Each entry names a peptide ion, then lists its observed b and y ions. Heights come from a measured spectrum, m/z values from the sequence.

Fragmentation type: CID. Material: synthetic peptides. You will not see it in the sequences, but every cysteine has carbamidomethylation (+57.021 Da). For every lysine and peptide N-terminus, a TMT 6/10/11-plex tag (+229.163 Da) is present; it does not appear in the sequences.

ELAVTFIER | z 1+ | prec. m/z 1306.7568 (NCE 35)
```text
mz:472.297 | y:170 | assignment:b2
mz:543.334 | y:450 | assignment:b3
mz:564.314 | y:30 | assignment:y4
mz:642.402 | y:490 | assignment:b4
mz:665.362 | y:30 | assignment:y5
mz:743.450 | y:370 | assignment:b5
mz:764.430 | y:30 | assignment:y6
mz:835.467 | y:40 | assignment:y7
mz:890.518 | y:400 | assignment:b6
mz:948.551 | y:699 | assignment:y8
mz:1003.603 | y:549 | assignment:b7
mz:1132.645 | y:999 | assignment:b8
```

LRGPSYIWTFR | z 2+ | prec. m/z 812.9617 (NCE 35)
```text
mz:322.187 | y:74 | assignment:y2
mz:343.254 | y:185 | assignment:b1
mz:499.355 | y:333 | assignment:b2
mz:508.808 | y:148 | assignment:b7^2
mz:556.377 | y:111 | assignment:b3
mz:601.848 | y:370 | assignment:b8^2
mz:609.314 | y:185 | assignment:y4
mz:641.838 | y:185 | assignment:y10^2
mz:652.372 | y:518 | assignment:b9^2
mz:653.430 | y:37 | assignment:b4
mz:722.398 | y:37 | assignment:y5
mz:725.906 | y:481 | assignment:b10^2
mz:740.462 | y:111 | assignment:b5
mz:903.525 | y:111 | assignment:b6
mz:972.494 | y:37 | assignment:y7
mz:1016.609 | y:259 | assignment:b7
mz:1069.547 | y:222 | assignment:y8
mz:1126.568 | y:999 | assignment:y9
mz:1202.688 | y:185 | assignment:b8
mz:1303.736 | y:148 | assignment:b9
mz:1450.804 | y:555 | assignment:b10
```

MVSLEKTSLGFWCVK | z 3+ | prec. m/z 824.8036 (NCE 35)
```text
mz:361.211 | y:212 | assignment:b1
mz:376.276 | y:394 | assignment:y1
mz:411.231 | y:10 | assignment:y4^2
mz:460.279 | y:202 | assignment:b2
mz:475.344 | y:232 | assignment:y2
mz:484.765 | y:10 | assignment:y5^2
mz:547.311 | y:141 | assignment:b3
mz:569.818 | y:10 | assignment:y7^2
mz:573.852 | y:262 | assignment:b6^2
mz:624.375 | y:182 | assignment:b7^2
mz:635.375 | y:494 | assignment:y3
mz:660.395 | y:131 | assignment:b4
mz:667.891 | y:515 | assignment:b8^2
mz:724.433 | y:565 | assignment:b9^2
mz:752.944 | y:999 | assignment:b10^2
mz:789.438 | y:293 | assignment:b5
mz:826.478 | y:101 | assignment:b11^2
mz:842.486 | y:494 | assignment:y10^2
mz:907.008 | y:141 | assignment:y11^2
mz:919.518 | y:373 | assignment:b12^2
mz:963.550 | y:141 | assignment:y12^2
mz:968.523 | y:222 | assignment:y5
mz:999.533 | y:414 | assignment:b13^2
mz:1007.066 | y:656 | assignment:y13^2
mz:1025.544 | y:696 | assignment:y6
mz:1049.068 | y:272 | assignment:b14^2
mz:1056.600 | y:616 | assignment:y14^2
mz:1138.628 | y:182 | assignment:y7
mz:1146.696 | y:50 | assignment:b6
mz:1225.660 | y:182 | assignment:y8
mz:1247.743 | y:30 | assignment:b7
mz:1326.708 | y:121 | assignment:y9
mz:1334.775 | y:20 | assignment:b8
mz:1447.859 | y:40 | assignment:b9
mz:1504.881 | y:30 | assignment:b10
mz:1651.949 | y:30 | assignment:b11
mz:1683.966 | y:10 | assignment:y10
mz:1838.029 | y:20 | assignment:b12
```

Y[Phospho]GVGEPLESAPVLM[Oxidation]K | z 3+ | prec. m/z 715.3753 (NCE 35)
```text
mz:262.159 | y:20 | assignment:y2^2
mz:318.701 | y:40 | assignment:y3^2
mz:368.235 | y:10 | assignment:y4^2
mz:376.276 | y:390 | assignment:y1
mz:416.762 | y:729 | assignment:y5^2
mz:452.280 | y:90 | assignment:y6^2
mz:473.200 | y:70 | assignment:b1
mz:495.796 | y:60 | assignment:y7^2
mz:523.311 | y:260 | assignment:y2
mz:530.221 | y:30 | assignment:b2
mz:560.318 | y:300 | assignment:y8^2
mz:616.860 | y:60 | assignment:y9^2
mz:629.290 | y:80 | assignment:b3
mz:636.395 | y:180 | assignment:y3
mz:665.386 | y:130 | assignment:y10^2
mz:686.311 | y:140 | assignment:b4
mz:729.907 | y:20 | assignment:y11^2
mz:735.464 | y:30 | assignment:y4
mz:758.418 | y:20 | assignment:y12^2
mz:807.952 | y:30 | assignment:y13^2
mz:815.354 | y:500 | assignment:b5
mz:832.516 | y:999 | assignment:y5
mz:836.463 | y:20 | assignment:y14^2
mz:903.553 | y:70 | assignment:y6
mz:912.407 | y:30 | assignment:b6
mz:990.586 | y:80 | assignment:y7
mz:1025.491 | y:80 | assignment:b7
mz:1119.628 | y:20 | assignment:y8
mz:1154.533 | y:50 | assignment:b8
mz:1241.565 | y:40 | assignment:b9
mz:1312.602 | y:260 | assignment:b10
mz:1508.724 | y:20 | assignment:b12
```

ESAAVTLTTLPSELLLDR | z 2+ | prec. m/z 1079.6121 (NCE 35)
```text
mz:359.213 | y:90 | assignment:b1
mz:403.230 | y:20 | assignment:y3
mz:446.245 | y:180 | assignment:b2
mz:516.314 | y:50 | assignment:y4
mz:517.282 | y:350 | assignment:b3
mz:588.319 | y:659 | assignment:b4
mz:629.398 | y:150 | assignment:y5
mz:687.387 | y:589 | assignment:b5
mz:758.441 | y:20 | assignment:y6
mz:788.435 | y:380 | assignment:b6
mz:845.473 | y:30 | assignment:y7
mz:900.509 | y:30 | assignment:y17^2
mz:901.519 | y:290 | assignment:b7
mz:942.525 | y:999 | assignment:y8
mz:1002.567 | y:260 | assignment:b8
mz:1055.609 | y:290 | assignment:y9
mz:1103.615 | y:80 | assignment:b9
mz:1156.657 | y:400 | assignment:y10
mz:1216.699 | y:120 | assignment:b10
mz:1257.705 | y:779 | assignment:y11
mz:1370.789 | y:400 | assignment:y12
mz:1471.837 | y:959 | assignment:y13
mz:1529.826 | y:40 | assignment:b13
mz:1570.905 | y:310 | assignment:y14
mz:1641.942 | y:220 | assignment:y15
mz:1642.910 | y:60 | assignment:b14
mz:1712.979 | y:90 | assignment:y16
mz:1755.994 | y:30 | assignment:b15
mz:1800.011 | y:190 | assignment:y17
mz:1869.078 | y:20 | assignment:b16
mz:1984.105 | y:160 | assignment:b17
```

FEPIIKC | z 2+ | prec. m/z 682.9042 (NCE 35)
```text
mz:377.239 | y:220 | assignment:b1
mz:381.741 | y:40 | assignment:y4^2
mz:430.267 | y:20 | assignment:y5^2
mz:494.789 | y:10 | assignment:y6^2
mz:506.281 | y:729 | assignment:b2
mz:536.306 | y:300 | assignment:y2
mz:593.884 | y:719 | assignment:b6^2
mz:603.334 | y:300 | assignment:b3
mz:649.390 | y:180 | assignment:y3
mz:716.418 | y:120 | assignment:b4
mz:762.474 | y:70 | assignment:y4
mz:829.502 | y:130 | assignment:b5
mz:859.527 | y:999 | assignment:y5
mz:988.570 | y:180 | assignment:y6
```

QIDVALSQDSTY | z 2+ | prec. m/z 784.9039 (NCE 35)
```text
mz:283.129 | y:30 | assignment:y2
mz:358.229 | y:20 | assignment:b1
mz:370.161 | y:20 | assignment:y3
mz:471.313 | y:50 | assignment:b2
mz:485.188 | y:40 | assignment:y4
mz:586.340 | y:50 | assignment:b3
mz:613.246 | y:80 | assignment:y5
mz:685.408 | y:999 | assignment:b4
mz:700.278 | y:559 | assignment:y6
mz:756.445 | y:310 | assignment:b5
mz:813.362 | y:160 | assignment:y7
mz:869.529 | y:939 | assignment:b6
mz:884.400 | y:200 | assignment:y8
mz:956.561 | y:160 | assignment:b7
mz:983.468 | y:30 | assignment:y9
mz:1084.620 | y:130 | assignment:b8
mz:1098.495 | y:40 | assignment:y10
mz:1199.647 | y:70 | assignment:b9
mz:1211.579 | y:10 | assignment:y11
mz:1286.679 | y:70 | assignment:b10
```

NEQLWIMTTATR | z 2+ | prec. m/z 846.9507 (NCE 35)
```text
mz:344.213 | y:304 | assignment:b1
mz:347.204 | y:65 | assignment:y3
mz:448.251 | y:65 | assignment:y4
mz:473.256 | y:652 | assignment:b2
mz:490.255 | y:369 | assignment:y8^2
mz:546.797 | y:43 | assignment:y9^2
mz:549.299 | y:217 | assignment:y5
mz:601.314 | y:717 | assignment:b3
mz:675.348 | y:109 | assignment:y11^2
mz:680.340 | y:521 | assignment:y6
mz:714.398 | y:869 | assignment:b4
mz:793.424 | y:999 | assignment:y7
mz:900.478 | y:869 | assignment:b5
mz:979.503 | y:999 | assignment:y8
mz:1013.562 | y:803 | assignment:b6
mz:1092.587 | y:543 | assignment:y9
mz:1144.602 | y:391 | assignment:b7
mz:1220.646 | y:803 | assignment:y10
mz:1245.650 | y:195 | assignment:b8
mz:1346.698 | y:65 | assignment:b9
mz:1349.688 | y:434 | assignment:y11
mz:1518.782 | y:239 | assignment:b11
```

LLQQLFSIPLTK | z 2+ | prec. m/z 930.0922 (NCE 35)
```text
mz:343.254 | y:166 | assignment:b1
mz:584.397 | y:212 | assignment:b3
mz:590.407 | y:76 | assignment:y3
mz:687.460 | y:999 | assignment:y4
mz:712.456 | y:197 | assignment:b4
mz:800.544 | y:333 | assignment:y5
mz:825.540 | y:212 | assignment:b5
mz:887.576 | y:575 | assignment:y6
mz:972.608 | y:197 | assignment:b6
mz:1034.645 | y:711 | assignment:y7
mz:1059.640 | y:212 | assignment:b7
mz:1147.729 | y:379 | assignment:y8
mz:1172.724 | y:121 | assignment:b8
mz:1275.787 | y:151 | assignment:y9
mz:1382.861 | y:15 | assignment:b10
mz:1403.846 | y:45 | assignment:y10
mz:1483.909 | y:15 | assignment:b11
mz:1516.930 | y:45 | assignment:y11
```

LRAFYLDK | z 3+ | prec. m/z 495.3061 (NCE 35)
```text
mz:250.181 | y:90 | assignment:b2^2
mz:285.700 | y:30 | assignment:b3^2
mz:302.697 | y:10 | assignment:y3^2
mz:343.254 | y:20 | assignment:b1
mz:359.234 | y:100 | assignment:b4^2
mz:376.276 | y:999 | assignment:y1
mz:440.766 | y:200 | assignment:b5^2
mz:457.763 | y:30 | assignment:y5^2
mz:491.303 | y:40 | assignment:y2
mz:497.308 | y:20 | assignment:b6^2
mz:554.821 | y:759 | assignment:b7^2
mz:571.332 | y:20 | assignment:y7^2
mz:604.387 | y:330 | assignment:y3
mz:717.461 | y:30 | assignment:b4
mz:767.450 | y:80 | assignment:y4
mz:880.524 | y:50 | assignment:b5
mz:914.518 | y:30 | assignment:y5
mz:985.556 | y:30 | assignment:y6
mz:993.608 | y:20 | assignment:b6
mz:1108.635 | y:40 | assignment:b7
```

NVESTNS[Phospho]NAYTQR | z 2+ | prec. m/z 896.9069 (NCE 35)
```text
mz:303.178 | y:340 | assignment:y2
mz:344.213 | y:250 | assignment:b1
mz:376.688 | y:310 | assignment:y6^2
mz:404.225 | y:400 | assignment:y3
mz:443.282 | y:400 | assignment:b2
mz:460.187 | y:90 | assignment:y7^2
mz:517.209 | y:60 | assignment:y8^2
mz:567.289 | y:420 | assignment:y4
mz:572.324 | y:949 | assignment:b3
mz:611.248 | y:130 | assignment:y10^2
mz:638.326 | y:310 | assignment:y5
mz:659.356 | y:310 | assignment:b4
mz:675.770 | y:110 | assignment:y11^2
mz:725.304 | y:290 | assignment:y12^2
mz:752.369 | y:999 | assignment:y6
mz:760.404 | y:250 | assignment:b5
mz:874.447 | y:789 | assignment:b6
mz:919.367 | y:110 | assignment:y7
mz:1033.410 | y:50 | assignment:y8
mz:1041.445 | y:130 | assignment:b7
mz:1134.458 | y:40 | assignment:y9
mz:1155.488 | y:30 | assignment:b8
mz:1221.490 | y:340 | assignment:y10
mz:1226.525 | y:170 | assignment:b9
mz:1350.532 | y:40 | assignment:y11
mz:1389.589 | y:320 | assignment:b10
mz:1449.601 | y:20 | assignment:y12
mz:1490.636 | y:10 | assignment:b11
mz:1618.695 | y:80 | assignment:b12
```

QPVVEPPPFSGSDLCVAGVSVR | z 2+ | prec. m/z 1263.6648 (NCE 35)
```text
mz:358.229 | y:80 | assignment:b1
mz:455.282 | y:30 | assignment:b2
mz:517.309 | y:20 | assignment:y5
mz:554.350 | y:170 | assignment:b3
mz:588.346 | y:20 | assignment:y6
mz:653.418 | y:270 | assignment:b4
mz:687.415 | y:30 | assignment:y7
mz:775.885 | y:10 | assignment:y15^2
mz:782.461 | y:889 | assignment:b5
mz:824.412 | y:110 | assignment:y16^2
mz:847.445 | y:40 | assignment:y8
mz:872.938 | y:370 | assignment:y17^2
mz:879.514 | y:70 | assignment:b6
mz:960.530 | y:350 | assignment:y9
mz:976.567 | y:30 | assignment:b7
mz:1073.619 | y:20 | assignment:b8
mz:1075.556 | y:40 | assignment:y10
mz:1085.054 | y:80 | assignment:y21^2
mz:1162.589 | y:30 | assignment:y11
mz:1219.610 | y:130 | assignment:y12
mz:1220.688 | y:150 | assignment:b9
mz:1306.642 | y:60 | assignment:y13
mz:1307.720 | y:60 | assignment:b10
mz:1364.741 | y:10 | assignment:b11
mz:1451.773 | y:10 | assignment:b12
mz:1453.710 | y:20 | assignment:y14
mz:1550.763 | y:90 | assignment:y15
mz:1566.800 | y:90 | assignment:b13
mz:1647.816 | y:130 | assignment:y16
mz:1679.884 | y:10 | assignment:b14
mz:1744.869 | y:999 | assignment:y17
mz:1873.911 | y:80 | assignment:y18
mz:1972.980 | y:40 | assignment:y19
```